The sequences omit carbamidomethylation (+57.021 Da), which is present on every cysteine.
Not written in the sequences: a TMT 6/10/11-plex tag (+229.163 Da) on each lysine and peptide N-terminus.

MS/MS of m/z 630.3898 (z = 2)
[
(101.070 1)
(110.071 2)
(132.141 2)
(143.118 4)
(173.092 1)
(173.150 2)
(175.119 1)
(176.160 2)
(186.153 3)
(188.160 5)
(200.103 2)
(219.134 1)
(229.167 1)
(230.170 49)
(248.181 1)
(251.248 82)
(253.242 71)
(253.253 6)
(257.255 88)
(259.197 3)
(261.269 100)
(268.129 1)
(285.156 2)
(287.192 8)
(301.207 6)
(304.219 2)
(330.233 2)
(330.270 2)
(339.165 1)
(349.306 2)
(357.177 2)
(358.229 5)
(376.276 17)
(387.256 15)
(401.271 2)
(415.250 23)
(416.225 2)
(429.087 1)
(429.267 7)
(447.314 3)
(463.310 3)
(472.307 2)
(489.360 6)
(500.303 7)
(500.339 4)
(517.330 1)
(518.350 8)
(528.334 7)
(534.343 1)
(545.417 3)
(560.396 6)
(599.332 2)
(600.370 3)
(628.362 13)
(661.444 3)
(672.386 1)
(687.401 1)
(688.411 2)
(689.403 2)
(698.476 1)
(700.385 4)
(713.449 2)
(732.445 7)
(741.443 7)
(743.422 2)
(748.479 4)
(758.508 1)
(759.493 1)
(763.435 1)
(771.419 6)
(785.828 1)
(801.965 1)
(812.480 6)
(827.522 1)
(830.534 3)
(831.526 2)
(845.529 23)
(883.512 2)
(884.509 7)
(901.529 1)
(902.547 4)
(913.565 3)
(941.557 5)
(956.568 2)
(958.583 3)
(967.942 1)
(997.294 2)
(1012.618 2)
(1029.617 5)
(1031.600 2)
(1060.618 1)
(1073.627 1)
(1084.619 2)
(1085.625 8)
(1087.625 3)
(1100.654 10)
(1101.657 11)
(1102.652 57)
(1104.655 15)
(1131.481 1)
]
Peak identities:
- 101.07: imm Q
- 230.17: tag ion
- 259.20: a1
- 287.19: b1
- 376.28: y1
- 387.26: a2
- 415.25: b2
- 489.36: y2
- 560.40: y3
- 599.33: b4
- 661.44: y4
- 672.39: a5
- 700.39: b5
- 743.42: a6
- 748.48: y5
- 771.42: b6
- 827.52: y6-H2O
- 845.53: y6
- 884.51: b7
- 956.57: y7-NH3
Peptide candidates:
* GQPSTALK 99%
Modified residues: only the fixed ones | Chemical formula: C50[13C]8H100N12[15N]2O16 | Calculated monoisotopic mass: 1258.7651 Da | Share of listed intensity explained: 22% | Backbone bonds with an ion: 7 of 7 | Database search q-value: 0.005 | From protein: Translation initiation factor 4E (MGAL_10B077300, A0A8B6BYL3) | Position in protein: 152-159 | Protein's organism: Mytilus galloprovincialis | Precursor neutral mass: 1258.765 Da

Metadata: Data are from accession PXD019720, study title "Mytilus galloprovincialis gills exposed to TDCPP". This one is from Mytilus galloprovincialis. Recorded for this sample: run type: fraction series; material: gills; mixed conditions: control, solvent control (acetone) and TDCPP 10 µg/L at 7 and 28 days; extract: high pH reversed-phase peptide fraction; fraction: fraction 5. The peptides result from digestion with trypsin. Acquired on LTQ Orbitrap Elite.